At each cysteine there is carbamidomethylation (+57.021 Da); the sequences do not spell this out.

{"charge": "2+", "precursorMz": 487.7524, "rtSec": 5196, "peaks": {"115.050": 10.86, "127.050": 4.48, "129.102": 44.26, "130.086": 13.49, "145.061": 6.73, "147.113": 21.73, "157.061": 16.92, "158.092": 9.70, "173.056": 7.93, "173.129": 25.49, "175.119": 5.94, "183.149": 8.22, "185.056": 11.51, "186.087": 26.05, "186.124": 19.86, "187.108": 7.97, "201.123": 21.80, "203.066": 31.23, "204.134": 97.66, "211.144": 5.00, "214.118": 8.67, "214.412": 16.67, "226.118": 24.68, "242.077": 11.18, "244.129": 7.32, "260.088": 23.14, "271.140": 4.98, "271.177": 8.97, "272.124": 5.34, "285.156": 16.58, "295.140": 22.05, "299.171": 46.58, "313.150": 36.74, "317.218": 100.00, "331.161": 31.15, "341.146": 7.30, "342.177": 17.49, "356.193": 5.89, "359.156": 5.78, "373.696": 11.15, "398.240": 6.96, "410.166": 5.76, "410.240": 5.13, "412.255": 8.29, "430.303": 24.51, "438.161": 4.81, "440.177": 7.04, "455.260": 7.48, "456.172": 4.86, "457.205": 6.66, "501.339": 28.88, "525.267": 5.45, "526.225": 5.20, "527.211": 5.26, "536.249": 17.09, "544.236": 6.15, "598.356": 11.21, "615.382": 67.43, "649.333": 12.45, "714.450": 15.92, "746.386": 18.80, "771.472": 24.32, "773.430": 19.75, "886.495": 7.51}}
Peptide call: DIPLMTER - 90%
PTMs: none
Formula: C41H71N11O14S
Mass error: -0.0 ppm
Backbone bonds with an ion: 4 of 7
Source protein: DNA-directed RNA polymerase subunit beta (rpoB, B9L7J6)
Protein positions: 129-136
Residues the ladder does not order: D1-I2, M5-E7
What each peak is:
201.123	a2
746.386	y6
536.249	y4
649.333	y5
373.696	y6²⁺
158.092	y1-NH3
175.119	y1

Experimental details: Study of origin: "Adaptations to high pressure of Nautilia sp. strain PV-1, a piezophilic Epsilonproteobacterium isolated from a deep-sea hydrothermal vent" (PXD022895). Biological source: Nautilia sp. PV-1. Sample details: strain: PV-1; material: cells; genome: NZ_CP026530. Proteins were cut into peptides with trypsin. Instrument for these spectra: Q Exactive HF.